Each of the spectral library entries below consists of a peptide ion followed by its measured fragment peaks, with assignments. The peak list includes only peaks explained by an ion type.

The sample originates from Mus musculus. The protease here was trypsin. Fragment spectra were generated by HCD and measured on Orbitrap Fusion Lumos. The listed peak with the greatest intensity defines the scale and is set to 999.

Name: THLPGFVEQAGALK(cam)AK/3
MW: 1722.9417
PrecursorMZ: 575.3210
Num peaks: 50
120.080 242 imm F
129.065 141 int AG
129.102 162 y1-H2O
130.085 60 y1-NH3
147.112 145 y1
155.081 124 int PG
172.108 44 int QA-CO
183.148 64 int LP-CO
200.103 63 int QA
201.123 61 y2-NH3
211.143 53 int LP
218.150 84 y2
229.118 96 int VE
239.114 718 b2
240.098 198 int EQ-H2O
251.150 47 int HL
258.109 91 int EQ
299.209 47 int LK(cam)
302.150 204 int PGF
322.706 43 y6 2+
334.187 69 b3-H2O
352.198 970 b3
358.228 49 y7 2+
376.709 80 b7 2+
401.218 137 int PGFV
403.267 374 y3
413.744 98 y8-NH3 2+
441.234 85 b8 2+
506.274 210 b5
516.350 283 y4
530.264 189 int PGFVE
587.384 146 y5
625.347 199 a6
635.333 66 b6-H2O
644.410 911 y6
653.342 999 b6
658.320 67 int PGFVEQ
686.883 110 y13 2+
715.448 697 y7
724.413 71 a7
734.396 54 b7-H2O
752.409 539 b7
826.476 330 y8-NH3
843.506 171 y8
853.457 47 a8
881.455 265 b8
954.535 82 y9-H2O
972.550 255 y9
1009.513 69 b9
1071.620 63 y10
Posterior probability: 0.90